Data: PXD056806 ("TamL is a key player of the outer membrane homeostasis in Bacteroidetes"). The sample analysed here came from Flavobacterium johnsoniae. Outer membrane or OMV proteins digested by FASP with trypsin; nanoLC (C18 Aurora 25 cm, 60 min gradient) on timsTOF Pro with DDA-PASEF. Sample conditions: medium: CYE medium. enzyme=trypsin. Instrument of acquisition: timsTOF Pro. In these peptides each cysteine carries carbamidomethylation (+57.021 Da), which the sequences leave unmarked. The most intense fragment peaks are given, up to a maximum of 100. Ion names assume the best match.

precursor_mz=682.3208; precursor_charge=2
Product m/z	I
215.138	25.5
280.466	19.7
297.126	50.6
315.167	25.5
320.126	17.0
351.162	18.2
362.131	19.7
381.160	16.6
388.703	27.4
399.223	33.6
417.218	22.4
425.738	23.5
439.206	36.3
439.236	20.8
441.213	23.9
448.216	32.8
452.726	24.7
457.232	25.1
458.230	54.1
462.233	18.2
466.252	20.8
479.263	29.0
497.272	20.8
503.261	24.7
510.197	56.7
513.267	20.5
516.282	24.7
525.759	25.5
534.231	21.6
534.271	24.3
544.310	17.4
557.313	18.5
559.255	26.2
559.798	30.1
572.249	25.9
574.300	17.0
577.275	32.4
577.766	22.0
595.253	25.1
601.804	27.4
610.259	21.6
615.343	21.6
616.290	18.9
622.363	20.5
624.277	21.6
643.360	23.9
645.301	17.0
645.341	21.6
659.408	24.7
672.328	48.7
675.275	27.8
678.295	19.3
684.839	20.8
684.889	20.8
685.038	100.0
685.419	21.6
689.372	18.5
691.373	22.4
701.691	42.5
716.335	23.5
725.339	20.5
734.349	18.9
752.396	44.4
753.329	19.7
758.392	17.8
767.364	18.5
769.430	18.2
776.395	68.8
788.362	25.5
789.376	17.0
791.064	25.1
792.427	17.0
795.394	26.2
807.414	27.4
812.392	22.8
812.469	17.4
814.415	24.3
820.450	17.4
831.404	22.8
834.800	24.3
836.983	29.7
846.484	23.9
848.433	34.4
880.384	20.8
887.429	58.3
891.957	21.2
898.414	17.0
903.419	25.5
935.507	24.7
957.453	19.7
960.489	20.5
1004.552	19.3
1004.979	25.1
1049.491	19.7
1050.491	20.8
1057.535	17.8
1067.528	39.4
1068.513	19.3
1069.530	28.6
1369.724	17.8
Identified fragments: 297.126 [y2], 675.275 [y6], 788.362 [y7], 448.216 [b4], 689.372 [b6], 776.395 [b7], 1067.528 [b10], 898.414 [y8-H2O], 559.255 [b5-NH3], 672.328 [b6-NH3], 758.392 [b7-H2O], 887.429 [b9-NH3], 1049.491 [b10-H2O], 1050.491 [b10-NH3]
Hits:
1. NSVFQLSAGYMF 90%
PTMs: none; Error: -0.6 ppm; Precursor neutral mass: 1362.627 Da; Residues whose order the peaks leave open: N1-F4, A8-Y10, M11-F12